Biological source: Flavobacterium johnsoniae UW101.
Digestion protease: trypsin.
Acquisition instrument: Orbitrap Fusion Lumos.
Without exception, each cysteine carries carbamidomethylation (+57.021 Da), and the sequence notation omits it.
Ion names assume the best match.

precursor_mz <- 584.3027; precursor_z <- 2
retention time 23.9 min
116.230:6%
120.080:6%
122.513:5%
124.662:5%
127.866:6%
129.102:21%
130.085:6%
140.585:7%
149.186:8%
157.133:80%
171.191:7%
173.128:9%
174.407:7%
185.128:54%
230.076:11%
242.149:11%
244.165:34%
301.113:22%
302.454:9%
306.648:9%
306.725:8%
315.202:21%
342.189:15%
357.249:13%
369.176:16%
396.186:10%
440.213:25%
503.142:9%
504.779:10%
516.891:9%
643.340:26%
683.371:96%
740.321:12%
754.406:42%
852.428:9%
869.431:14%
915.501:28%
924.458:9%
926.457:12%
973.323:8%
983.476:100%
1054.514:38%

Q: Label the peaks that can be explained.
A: {"y2 +PK": 244.165, "y3 +A": 315.202, "y7": 683.371, "y7^2": 342.189, "y8 +A": 754.406, "y9 +D": 869.431, "y10 +G": 926.457, "y11 +G": 983.476, "y12 +A": 1054.514, "b2 +LA": 185.128, "b3 +G": 242.149, "y1-H2O": 129.102, "y1-NH3": 130.085, "b5-H2O": 396.186, "a2": 157.133, "GGD internal": 230.076, "AGGD internal": 301.113, "PAAE internal": 369.176, "PAAEA internal": 440.213}

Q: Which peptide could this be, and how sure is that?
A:
1. LAGGDAPAAEAPK (confident)

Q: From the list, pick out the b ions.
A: b2 and b3.